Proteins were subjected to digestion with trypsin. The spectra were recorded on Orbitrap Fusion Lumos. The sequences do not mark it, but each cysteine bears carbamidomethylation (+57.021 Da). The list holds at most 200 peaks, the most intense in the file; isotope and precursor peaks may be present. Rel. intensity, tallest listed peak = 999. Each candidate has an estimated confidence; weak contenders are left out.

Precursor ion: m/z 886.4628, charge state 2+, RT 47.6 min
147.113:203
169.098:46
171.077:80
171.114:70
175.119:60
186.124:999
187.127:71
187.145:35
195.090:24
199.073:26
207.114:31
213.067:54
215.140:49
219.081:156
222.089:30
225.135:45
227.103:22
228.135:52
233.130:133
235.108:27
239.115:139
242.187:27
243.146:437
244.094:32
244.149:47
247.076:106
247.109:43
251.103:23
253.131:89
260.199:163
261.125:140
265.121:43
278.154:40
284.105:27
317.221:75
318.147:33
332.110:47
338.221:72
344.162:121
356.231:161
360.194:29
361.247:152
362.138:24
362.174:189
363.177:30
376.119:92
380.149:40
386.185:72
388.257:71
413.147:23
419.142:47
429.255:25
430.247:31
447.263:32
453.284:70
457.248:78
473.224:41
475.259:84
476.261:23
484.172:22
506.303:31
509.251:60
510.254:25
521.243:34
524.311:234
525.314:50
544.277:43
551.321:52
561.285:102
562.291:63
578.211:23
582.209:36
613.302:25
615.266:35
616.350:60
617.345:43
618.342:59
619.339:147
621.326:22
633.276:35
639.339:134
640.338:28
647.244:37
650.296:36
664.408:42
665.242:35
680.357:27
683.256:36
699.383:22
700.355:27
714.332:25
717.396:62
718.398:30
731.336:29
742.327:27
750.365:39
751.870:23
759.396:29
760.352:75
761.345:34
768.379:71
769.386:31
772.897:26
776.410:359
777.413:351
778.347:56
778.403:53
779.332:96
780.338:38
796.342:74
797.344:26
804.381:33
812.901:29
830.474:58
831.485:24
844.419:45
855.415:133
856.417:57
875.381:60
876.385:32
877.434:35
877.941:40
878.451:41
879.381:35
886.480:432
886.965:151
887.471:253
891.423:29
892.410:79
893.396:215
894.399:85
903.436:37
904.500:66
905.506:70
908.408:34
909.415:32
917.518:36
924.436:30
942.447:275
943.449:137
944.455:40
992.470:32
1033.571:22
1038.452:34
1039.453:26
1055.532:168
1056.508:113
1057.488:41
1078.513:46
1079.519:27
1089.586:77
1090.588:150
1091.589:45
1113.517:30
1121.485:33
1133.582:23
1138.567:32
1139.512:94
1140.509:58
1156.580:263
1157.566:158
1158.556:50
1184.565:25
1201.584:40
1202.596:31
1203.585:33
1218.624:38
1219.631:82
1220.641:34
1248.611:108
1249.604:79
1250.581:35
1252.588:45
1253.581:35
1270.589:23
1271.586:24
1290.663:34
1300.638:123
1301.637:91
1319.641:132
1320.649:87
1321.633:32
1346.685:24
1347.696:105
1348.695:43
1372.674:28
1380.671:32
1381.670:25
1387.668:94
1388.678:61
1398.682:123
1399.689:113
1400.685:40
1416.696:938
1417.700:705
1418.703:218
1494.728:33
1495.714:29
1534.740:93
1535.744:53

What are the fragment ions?
147.113 y1 +K; 260.199 y2 +L; 361.247 y3 +T; 524.311 y4 +Y; 639.339 y5 +D; 768.379 y6 +E; 855.415 y7 +S; 942.447 y8 +S; 1055.532 y9 +L; 1156.580 y10 +T; 1319.641 y11 +Y; 1416.696 y12 +P; 772.897 y13 2+ +K; 171.114 b2 +LG; 228.135 b3 +G; 356.231 b4 +K; 453.284 b5 +P; 616.350 b6 +Y; 717.396 b7 +T; 830.474 b8 +L; 917.518 b9 +S; 1133.582 b11 +SE; 1248.611 b12 +D; 242.187 y2-H2O; 506.303 y4-H2O; 621.326 y5-H2O; 750.365 y6-H2O; 924.436 y8-H2O; 1138.567 y10-H2O; 1398.682 y12-H2O; 338.221 b4-H2O; 699.383 b7-H2O; 1494.728 b14-H2O; 243.146 int. GGK; 332.110 int. SED; 344.162 int. PYT-H2O; 362.138 int. DYT-H2O; 362.174 int. PYT; 380.149 int. DYT; 419.142 int. SSED; 475.259 int. PYTL; 562.291 int. PYTLS; 244.149 int. GGK isotope; 363.177 int. PYT isotope; 476.261 int. PYTL isotope; 525.314 y4 isotope; 640.338 y5 isotope; 718.398 b7 isotope; 769.386 y6 isotope; 856.417 y7 isotope; 943.449 y8 isotope; 944.455 y8 2nd isotope; 1249.604 b12 isotope; 1320.649 y11 isotope; 1399.689 y12-H2O isotope; 1400.685 y12-H2O 2nd isotope; 1417.700 y12 isotope; 1418.703 y12 2nd isotope

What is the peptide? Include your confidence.
- LGGKPYTLSSEDYTLK (99%)
Another precursor seems to contribute: DM[Oxidation]EMGNSVIEENEMK/2 at m/z 886.36, with 278.154 y2; 521.243 y4; 779.332 y6; 892.410 y7; 1078.513 y9